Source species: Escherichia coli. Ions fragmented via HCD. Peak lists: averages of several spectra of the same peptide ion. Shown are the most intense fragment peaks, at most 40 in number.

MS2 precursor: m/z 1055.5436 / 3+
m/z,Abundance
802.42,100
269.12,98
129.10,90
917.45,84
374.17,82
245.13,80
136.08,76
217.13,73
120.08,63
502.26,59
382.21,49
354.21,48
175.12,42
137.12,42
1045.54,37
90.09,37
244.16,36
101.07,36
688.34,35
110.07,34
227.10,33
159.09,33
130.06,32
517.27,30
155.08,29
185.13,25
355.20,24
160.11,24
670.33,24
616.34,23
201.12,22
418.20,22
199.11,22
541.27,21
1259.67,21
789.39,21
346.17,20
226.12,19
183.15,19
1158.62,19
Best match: FGEK[Trimethyl]WTQPGNIVTNGAYTLKDWVVNER
Confidence: 90%
Modifications: trimethylation on K4; Bonds covered: 9 of 26; From protein: Periplasmic oligopeptide-binding protein OppA (oppA, P23843); Residues: 201-227; Order taken from the database: F1-Y17, N25-E26
Labelled peaks: 175.12 (y1); 418.20 (y3); 517.27 (y4); 616.34 (y5); 802.42 (y6); 917.45 (y7); 1045.54 (y8); 1158.62 (y9); 1259.67 (y10); 269.12 (internal PGN); 382.21 (internal PGNI); 101.07 (imm. Q); 120.08 (imm. F); 136.08 (imm. Y); 159.09 (imm. W)